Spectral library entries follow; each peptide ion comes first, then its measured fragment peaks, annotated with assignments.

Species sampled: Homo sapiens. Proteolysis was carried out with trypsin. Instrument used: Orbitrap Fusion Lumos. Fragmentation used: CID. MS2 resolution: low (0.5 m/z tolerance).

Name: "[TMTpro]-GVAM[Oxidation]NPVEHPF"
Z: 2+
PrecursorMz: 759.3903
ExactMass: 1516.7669
MZ: [235.2,263.1,321.1,326.0,346.1,364.1,365.1,382.1,397.0,400.2,433.2,434.0,435.2,445.6,451.2,461.2,463.1,472.6,478.0,479.2,481.1,495.0,529.2,532.1,551.1,559.7,564.2,566.0,568.9,582.1,587.2,596.2,597.1,605.3,614.2,615.0,618.8,619.6,628.2,629.1,652.1,656.2,666.4,668.2,670.3,676.8,677.8,679.3,684.9,685.6,686.4,688.3,694.5,697.1,698.2,699.2,702.5,710.2,711.9,713.4,714.3,716.2,718.3,719.1,723.1,725.1,726.1,727.3,728.1,729.2,731.0,732.6,733.4,736.5,739.2,739.9,741.2,742.3,743.0,744.8,747.7,749.0,750.2,751.1,793.3,925.5,989.3,1054.5,1057.3,1058.2,1118.4,1119.4,1191.5,1255.4,1356.4,1357.5,1358.5,1359.6,1361.4,1362.4]
i: [14,46,26,25,12,63,11,38,23,39,15,13,11,22,11,22,14,27,12,30,17,46,21,27,20,43,14,11,20,27,21,136,19,25,210,12,15,21,657,31,11,15,12,15,27,45,14,37,22,19,12,24,15,22,11,14,18,19,12,17,22,15,12,18,22,36,29,999,53,34,12,23,11,24,32,13,292,11,11,13,22,14,106,31,107,13,92,67,11,17,305,29,28,83,12,32,16,12,23,27]
annotation: [null,"y2",null,null,null,null,null,"y3-H2O",null,"y3",null,null,null,null,null,"b2",null,null,null,null,null,null,"y4","b3",null,null,null,null,null,null,null,null,null,null,null,null,null,null,"y5","y5 M+1",null,null,null,null,null,null,null,"b4",null,null,null,null,null,null,null,null,null,null,null,null,null,null,null,null,null,"y6",null,null,null,null,null,null,null,null,null,null,null,null,null,null,null,null,"p-H2O^2",null,"b5",null,"b7",null,null,null,"b8","b8 M+1",null,"b9",null,null,null,null,null,null]
Chance of being right: 99%

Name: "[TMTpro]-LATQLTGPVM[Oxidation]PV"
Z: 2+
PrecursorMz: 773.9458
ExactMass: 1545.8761
MZ: [344.0,345.0,362.0,363.1,367.6,401.1,402.0,418.1,419.1,502.1,544.7,558.2,559.1,564.2,579.6,580.4,581.2,584.5,590.1,593.7,597.3,598.3,615.2,616.2,620.1,635.3,637.0,649.5,650.7,651.6,655.1,657.4,658.2,661.2,665.8,667.2,668.0,669.2,681.0,686.4,692.5,693.6,694.5,698.2,699.1,701.3,704.2,708.3,710.6,716.3,717.2,718.3,719.4,721.9,724.4,728.0,729.0,730.1,731.3,733.2,734.2,735.3,736.2,738.2,741.2,742.3,743.4,745.0,746.5,751.2,752.9,754.2,756.3,757.3,758.0,759.1,762.6,763.8,765.4,766.3,793.9,805.7,817.3,830.3,831.4,832.5,846.3,847.4,932.5,933.5,972.5,989.5,990.4,1185.5,1186.5,1187.1,1187.8,1332.6,1333.7,1334.8]
i: [106,20,106,50,31,77,38,21,20,27,21,114,62,22,38,26,23,47,31,240,19,20,273,137,26,22,23,31,38,23,24,23,241,43,32,999,74,34,41,24,42,51,24,27,20,71,26,35,21,170,102,85,32,41,53,31,27,22,64,34,70,63,81,73,40,137,52,35,40,29,64,44,388,36,32,36,47,26,494,50,35,23,30,34,140,172,28,19,201,345,20,128,208,58,206,36,25,147,778,38]
annotation: ["y3-H2O",null,"y3",null,null,null,null,"b1",null,null,null,"y5",null,null,null,null,null,null,null,null,"y6-H2O",null,"y6","y6 M+1",null,null,null,null,null,null,null,null,null,null,null,null,null,null,null,null,null,null,null,"y7-H2O",null,"b4-NH3",null,null,null,"y7","y7 M+1",null,null,null,null,null,null,null,null,null,null,null,null,null,null,null,null,null,null,null,null,null,null,null,null,null,null,null,null,null,null,null,null,null,"b5",null,null,null,"b6",null,"b7-NH3","b7",null,null,null,null,null,"b10",null,null]
Chance of being right: 99%

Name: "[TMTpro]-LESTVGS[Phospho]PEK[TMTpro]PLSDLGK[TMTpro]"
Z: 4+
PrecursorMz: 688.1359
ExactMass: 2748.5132
MZ: [318.0,336.1,413.1,418.3,451.2,452.1,480.9,482.1,494.1,495.2,498.2,507.0,508.2,509.1,517.1,518.0,523.9,525.2,526.2,540.5,564.7,565.6,567.0,573.2,580.5,581.4,587.2,595.8,597.7,605.1,605.8,606.6,610.5,617.3,618.5,620.3,622.4,628.1,630.5,633.0,638.2,639.3,642.9,644.0,645.3,647.8,649.3,652.8,655.2,656.0,656.7,658.0,659.2,660.4,663.7,665.8,666.4,668.0,669.1,670.2,671.2,672.1,673.1,673.9,675.5,676.5,677.3,678.1,679.3,681.8,698.0,706.2,709.6,710.4,715.6,734.0,734.8,736.3,739.5,740.7,741.7,742.4,748.3,767.0,767.6,823.3,825.6,834.3,835.4,843.2,847.2,850.1,859.1,953.9,958.6,964.4,1033.5,1034.5,1065.2,1220.7]
i: [47,106,46,31,96,41,34,21,34,33,49,31,415,88,225,93,29,43,57,119,46,32,48,64,32,31,22,44,25,36,24,24,28,34,43,22,27,23,30,41,22,146,60,33,25,28,23,27,26,48,30,27,103,115,999,49,36,24,21,196,36,37,24,22,23,47,66,54,125,48,26,31,24,138,169,29,53,34,21,30,23,27,410,54,34,35,29,41,48,20,28,29,694,21,69,28,52,22,30,24]
annotation: [null,null,null,"b1","y1",null,null,null,null,null,null,null,"y2","y2 M+1","y7^2",null,null,null,null,null,null,null,null,null,null,null,null,null,null,null,null,null,null,null,null,null,null,null,null,null,null,null,null,null,null,null,null,null,null,null,null,null,null,null,"p-H3PO4^4",null,null,null,null,null,null,null,null,null,null,null,null,null,null,null,null,null,null,null,null,null,null,null,null,null,null,null,null,null,null,null,null,null,null,null,null,null,"b10^2",null,null,null,"y7","y7 M+1",null,null]
Chance of being right: 85%

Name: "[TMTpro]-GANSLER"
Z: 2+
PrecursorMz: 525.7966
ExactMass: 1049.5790
MZ: [158.3,174.6,175.4,176.0,230.2,233.2,251.2,252.2,269.2,287.0,303.9,305.1,308.6,317.6,351.0,362.1,365.0,374.3,400.1,417.1,429.5,433.1,443.7,444.9,448.0,450.3,451.3,454.2,478.1,487.0,489.8,493.0,493.7,495.3,499.5,501.3,502.0,502.7,504.3,505.4,507.9,508.9,509.8,510.6,511.2,516.6,517.2,518.0,519.8,538.9,547.2,616.2,618.2,618.8,634.2,635.3,689.2,709.7,719.3,729.3,730.2,746.3,747.3,748.2,818.3,819.3,821.3,848.3,858.3,859.3,872.2,873.3,875.3,876.4,878.3,889.3,890.4,891.5,892.4,893.4,894.4,895.4,896.4,917.2,918.3,919.3,921.1,922.2,923.1,924.2]
i: [20,14,150,12,44,17,14,23,55,62,36,19,80,59,23,38,35,25,19,26,10,44,21,11,20,12,20,12,15,11,21,11,14,70,22,15,17,22,108,16,44,55,13,31,14,489,223,25,43,11,78,85,25,12,154,10,18,24,19,38,19,52,195,18,70,44,112,37,15,24,43,35,11,780,55,460,999,248,170,331,378,483,356,32,21,51,14,18,16,28]
annotation: [null,null,null,null,null,null,null,null,null,"y2-NH3",null,null,null,null,null,"b1",null,null,null,"y3",null,"b2",null,null,null,null,null,null,null,null,null,null,null,null,null,null,null,null,"y4","y4 M+1",null,null,null,null,null,"p-H2O^2",null,null,null,null,"b3","b4-H2O","y5",null,"b4","b4 M+1",null,null,null,"b5-H2O",null,null,"b5","b5 M+1",null,null,null,null,null,"b6-NH3",null,null,null,"b6",null,null,null,null,null,null,null,null,null,null,null,null,null,null,null,null]
Chance of being right: 99%